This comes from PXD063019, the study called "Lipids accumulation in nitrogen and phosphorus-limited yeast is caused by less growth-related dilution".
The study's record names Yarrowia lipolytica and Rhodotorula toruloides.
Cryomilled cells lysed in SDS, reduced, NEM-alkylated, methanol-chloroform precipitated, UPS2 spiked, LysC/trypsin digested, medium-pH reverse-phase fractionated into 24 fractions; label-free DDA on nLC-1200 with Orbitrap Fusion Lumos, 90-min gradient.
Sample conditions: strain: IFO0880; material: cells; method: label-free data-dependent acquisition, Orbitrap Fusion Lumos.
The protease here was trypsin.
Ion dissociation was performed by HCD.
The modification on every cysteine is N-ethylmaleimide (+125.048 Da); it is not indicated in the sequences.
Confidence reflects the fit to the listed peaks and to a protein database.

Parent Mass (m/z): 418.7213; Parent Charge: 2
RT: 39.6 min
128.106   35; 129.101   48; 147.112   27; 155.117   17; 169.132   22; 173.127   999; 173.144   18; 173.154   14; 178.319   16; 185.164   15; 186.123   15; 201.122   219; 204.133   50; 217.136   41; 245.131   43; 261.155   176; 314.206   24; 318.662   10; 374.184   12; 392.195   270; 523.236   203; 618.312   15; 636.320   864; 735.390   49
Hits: {"TVLMMGGK": 0.99}
Modified residues: none
Elemental formula: C35H65N9O10S2
Calculated mass: 835.4296 Da
Precursor error: -1.8 ppm
Share of listed intensity explained: 95%
Backbone bonds with an ion: 7 of 7
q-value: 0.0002
Assigned peaks:
129.101: y1-H2O
147.112: y1
173.127: a2
186.123: y2-H2O
201.122: b2
204.133: y2
217.136: internal LM-CO
245.131: internal LM
261.155: y3
314.206: b3
318.662: y6^2
374.184: y4-H2O
392.195: y4
523.236: y5
636.320: y6
735.390: y7